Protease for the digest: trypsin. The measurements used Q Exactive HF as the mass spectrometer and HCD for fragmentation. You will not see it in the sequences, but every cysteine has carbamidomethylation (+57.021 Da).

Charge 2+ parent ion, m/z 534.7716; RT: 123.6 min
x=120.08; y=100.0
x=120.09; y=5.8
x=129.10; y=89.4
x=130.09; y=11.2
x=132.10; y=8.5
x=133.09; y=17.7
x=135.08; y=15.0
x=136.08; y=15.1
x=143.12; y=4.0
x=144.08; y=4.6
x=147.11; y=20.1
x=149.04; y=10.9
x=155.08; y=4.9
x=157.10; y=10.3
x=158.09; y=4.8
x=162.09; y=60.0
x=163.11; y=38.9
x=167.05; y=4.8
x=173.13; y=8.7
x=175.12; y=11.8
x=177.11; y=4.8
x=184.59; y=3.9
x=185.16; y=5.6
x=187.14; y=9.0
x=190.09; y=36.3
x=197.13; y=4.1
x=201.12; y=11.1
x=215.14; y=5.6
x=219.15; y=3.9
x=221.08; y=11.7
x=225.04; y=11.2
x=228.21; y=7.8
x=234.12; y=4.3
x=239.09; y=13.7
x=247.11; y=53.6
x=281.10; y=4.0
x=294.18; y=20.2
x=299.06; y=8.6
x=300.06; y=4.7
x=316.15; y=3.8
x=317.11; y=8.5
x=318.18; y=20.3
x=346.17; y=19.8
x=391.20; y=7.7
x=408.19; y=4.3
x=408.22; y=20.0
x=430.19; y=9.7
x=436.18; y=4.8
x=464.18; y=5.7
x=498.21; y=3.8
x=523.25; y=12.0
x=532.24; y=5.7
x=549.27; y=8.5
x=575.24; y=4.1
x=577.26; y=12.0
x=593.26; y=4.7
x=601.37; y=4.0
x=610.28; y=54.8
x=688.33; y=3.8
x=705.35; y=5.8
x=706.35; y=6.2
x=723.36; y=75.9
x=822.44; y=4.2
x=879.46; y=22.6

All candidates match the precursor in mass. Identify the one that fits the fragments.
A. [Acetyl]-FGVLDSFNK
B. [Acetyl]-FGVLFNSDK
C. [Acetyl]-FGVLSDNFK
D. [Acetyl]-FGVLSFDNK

(C)

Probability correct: 0.90
Assigned peaks: 120.08: imm. F; 129.10: y1-H2O; 723.36: y6; 162.09: a1; 610.28: y5; 247.11: b2; 190.09: b1; 879.46: y8; 318.18: a3; 294.18: y2; 147.11: y1; 408.22: y3; 346.17: b3; 523.25: y4; 130.09: y1-NH3; 201.12: internal-LS; 157.10: internal-GV; 430.19: internal-LSDN; 173.13: internal-LS-CO; 317.11: internal-SDN; 391.20: y3-NH3; 705.35: y6-H2O; 464.18: internal-SDNF; 593.26: y5-NH3; 822.44: y7; 316.15: internal-LSD